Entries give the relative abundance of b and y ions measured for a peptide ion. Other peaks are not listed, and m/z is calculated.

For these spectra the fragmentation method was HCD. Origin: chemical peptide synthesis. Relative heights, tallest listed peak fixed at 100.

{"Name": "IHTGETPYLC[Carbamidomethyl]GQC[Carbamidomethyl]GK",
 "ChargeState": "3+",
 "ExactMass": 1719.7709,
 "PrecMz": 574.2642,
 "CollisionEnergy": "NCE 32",
 "mz_values": [1183.523, 1082.476, 1012.510, 985.423, 899.426, 822.360, 736.362, 709.276, 685.297, 639.310, 549.245, 541.742, 538.262, 506.759, 493.215, 492.223, 450.217, 411.683, 409.219, 368.685, 364.165, 355.141, 352.198, 320.158, 251.150, 204.134, 147.113],
 "intensity_values": [1, 3, 7, 11, 43, 45, 3, 100, 2, 51, 53, 11, 12, 2, 1, 5, 2, 7, 2, 10, 26, 17, 7, 2, 17, 8, 7],
 "ann": ["y10", "y9", "b9", "y8", "b8", "y7", "b7", "y6", "y12++", "b6", "y5", "y9++", "b5", "b9++", "y8++", "y4", "b8++", "y7++", "b4", "b7++", "y3", "y6++", "b3", "b6++", "b2", "y2", "y1"]}

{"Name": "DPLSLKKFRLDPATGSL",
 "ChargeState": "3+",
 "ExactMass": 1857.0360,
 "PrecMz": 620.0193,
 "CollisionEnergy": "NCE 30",
 "mz_values": [1313.758, 929.505, 863.978, 820.462, 791.951, 782.477, 766.943, 741.427, 723.427, 705.909, 657.382, 654.382, 599.869, 545.293, 543.327, 526.287, 413.203, 377.203, 326.171, 276.155, 219.134, 213.087, 132.102],
 "intensity_values": [5, 3, 47, 58, 26, 2, 4, 50, 2, 8, 46, 3, 18, 7, 2, 5, 13, 5, 14, 8, 61, 16, 100],
 "ann": ["b11", "y9", "b16++", "b15++", "b14++", "b7", "y14++", "b13++", "y13++", "b12++", "b11++", "b6", "b10++", "y6", "b9++", "b5", "b4", "y4", "b3", "y3", "y2", "b2", "y1"]}

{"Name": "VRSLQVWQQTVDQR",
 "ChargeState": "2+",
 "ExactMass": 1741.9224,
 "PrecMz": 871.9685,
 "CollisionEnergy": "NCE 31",
 "mz_values": [1487.760, 1440.759, 1325.732, 1226.664, 1159.585, 1060.517, 997.558, 874.438, 869.499, 746.379, 683.420, 584.352, 418.204, 303.178, 256.177, 175.119],
 "intensity_values": [3, 50, 2, 2, 2, 6, 3, 3, 2, 2, 4, 2, 2, 100, 2, 7],
 "ann": ["y12", "b12", "b11", "b10", "y9", "y8", "b8", "y7", "b7", "y6", "b6", "b5", "y3", "y2", "b2", "y1"]}

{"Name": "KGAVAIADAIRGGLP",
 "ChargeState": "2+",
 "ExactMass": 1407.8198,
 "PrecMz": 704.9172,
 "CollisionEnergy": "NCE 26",
 "mz_values": [1280.732, 1223.711, 1152.674, 1053.605, 982.568, 910.536, 869.484, 798.447, 797.452, 726.414, 683.420, 647.385, 612.383, 611.388, 590.844, 533.822, 499.299, 427.266, 356.229, 257.161, 186.124, 116.071],
 "intensity_values": [10, 3, 7, 33, 26, 4, 46, 16, 3, 13, 18, 100, 7, 11, 10, 9, 6, 21, 24, 7, 3, 15],
 "ann": ["y14", "y13", "y12", "y11", "y10", "b10", "y9", "y8", "b9", "b8", "y7", "b14++", "y6", "b7", "b13++", "b11++", "y5", "b5", "b4", "b3", "b2", "y1"]}

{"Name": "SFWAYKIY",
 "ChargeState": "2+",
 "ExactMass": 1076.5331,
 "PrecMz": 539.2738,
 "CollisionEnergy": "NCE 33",
 "mz_values": [896.466, 843.440, 783.382, 657.361, 586.324, 492.224, 423.260, 421.187, 295.165, 235.108, 182.081],
 "intensity_values": [16, 30, 11, 27, 24, 16, 25, 30, 21, 27, 100],
 "ann": ["b7", "y6", "b6", "y5", "y4", "b4", "y3", "b3", "y2", "b2", "y1"]}

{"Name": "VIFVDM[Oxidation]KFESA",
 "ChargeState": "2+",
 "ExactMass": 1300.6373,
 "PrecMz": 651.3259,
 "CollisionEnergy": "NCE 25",
 "mz_values": [1202.576, 1125.565, 1089.492, 996.522, 942.424, 849.454, 843.355, 728.328, 721.359, 606.802, 601.792, 581.293, 574.324, 563.286, 545.250, 471.715, 459.297, 360.228, 306.130, 213.160, 177.087],
 "intensity_values": [2, 18, 74, 6, 33, 4, 52, 13, 2, 6, 8, 8, 4, 8, 59, 3, 8, 47, 4, 100, 46],
 "ann": ["y10", "b9", "y9", "b8", "y8", "b7", "y7", "y6", "b6", "b10++", "y10++", "y5", "b5", "b9++", "y9++", "y8++", "b4", "b3", "y3", "b2", "y2"]}

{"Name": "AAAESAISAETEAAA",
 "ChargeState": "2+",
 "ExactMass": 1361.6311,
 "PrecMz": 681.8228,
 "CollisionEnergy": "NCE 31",
 "mz_values": [1131.516, 1002.474, 901.426, 772.384, 701.346, 614.314, 501.230, 430.193, 343.161, 232.129, 214.119, 161.092, 143.081],
 "intensity_values": [17, 24, 31, 23, 25, 100, 84, 35, 39, 24, 46, 93, 78],
 "ann": ["b12", "b11", "b10", "b9", "b8", "b7", "b6", "b5", "b4", "y3", "b3", "y2", "b2"]}